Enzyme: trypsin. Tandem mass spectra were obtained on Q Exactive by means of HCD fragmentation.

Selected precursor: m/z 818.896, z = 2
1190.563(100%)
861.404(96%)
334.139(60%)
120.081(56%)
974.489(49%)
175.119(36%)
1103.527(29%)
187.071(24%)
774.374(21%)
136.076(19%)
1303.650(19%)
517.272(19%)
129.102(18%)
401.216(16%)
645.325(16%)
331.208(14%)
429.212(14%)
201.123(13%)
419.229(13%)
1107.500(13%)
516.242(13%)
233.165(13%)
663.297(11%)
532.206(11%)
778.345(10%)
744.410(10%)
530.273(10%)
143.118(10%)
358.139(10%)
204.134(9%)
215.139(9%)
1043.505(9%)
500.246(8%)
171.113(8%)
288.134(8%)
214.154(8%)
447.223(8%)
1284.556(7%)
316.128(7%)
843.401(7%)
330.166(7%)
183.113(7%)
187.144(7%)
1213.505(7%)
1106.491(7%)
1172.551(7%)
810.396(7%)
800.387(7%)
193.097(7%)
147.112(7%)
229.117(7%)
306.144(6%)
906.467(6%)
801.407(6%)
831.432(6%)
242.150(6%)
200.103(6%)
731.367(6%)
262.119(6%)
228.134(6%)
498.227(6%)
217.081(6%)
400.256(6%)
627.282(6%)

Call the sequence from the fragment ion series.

The precursor sits at m/z 818.896 with charge 2+, so the neutral mass is 1635.777 Da.

Take water plus a proton (19.018) as the start and read the y series from the C-terminus:
y1 175.119: +156.101 = R
y(n) 331.208: +156.089 = a mass that would fit R, or G + V
y(n) 517.272: +186.064 = a mass that would fit W, or A + D, or E + G
y(n) 645.325: +128.053 = Q
y(n) 774.374: +129.049 = E
y(n) 861.404: +87.030 = S
y(n) 974.489: +113.085 = L/I
y(n) 1103.527: +129.038 = E
y(n) 1190.563: +87.036 = S
y(n) 1303.650: +113.087 = L/I
Going from the last y ion to the whole peptide (MH+): 333.13 = a mass that would fit F + W

b ions: N-terminus first, starting mass one proton (1.007):
b(n) 187.071: +186.064 = a mass that would fit W, or A + D, or E + G
b(n) 334.139: +147.068 = F
b(n) 447.223: +113.084 = L/I
b(n) 663.297: +216.074 = a mass that would fit D + T, or E + S

Partial sequence: [186.064 Da]FLSELSEQ[186.064 Da][156.089 Da]R. L is written for L/I.

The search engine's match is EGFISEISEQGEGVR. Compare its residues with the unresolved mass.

Gap 186.064 -> EG (186.064)
Gap 186.064 -> GE (186.064)
Gap 156.089 -> GV (156.090)
Total: 1635.774 Da calculated, 1635.777 Da from the precursor.

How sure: almost certain, 99%
Assigned peaks:
* 175.119 = y1
* 331.208 = y3
* 517.272 = y5
* 645.325 = y6
* 774.374 = y7
* 861.404 = y8
* 974.489 = y9
* 1103.527 = y10
* 1190.563 = y11
* 1303.650 = y12
* 187.071 = b2
* 334.139 = b3
* 447.223 = b4
* 663.297 = b6
* 500.246 = y5-NH3
* 843.401 = y8-H2O
* 1172.551 = y11-H2O
* 316.128 = b3-H2O
* 429.212 = b4-H2O
* 516.242 = b5-H2O
* 306.144 = a3
* 419.229 = a4
* 183.113 = int IS-H2O
* 201.123 = int IS
* 217.081 = int SE
* 330.166 = int ISE
* 120.081 = imm. F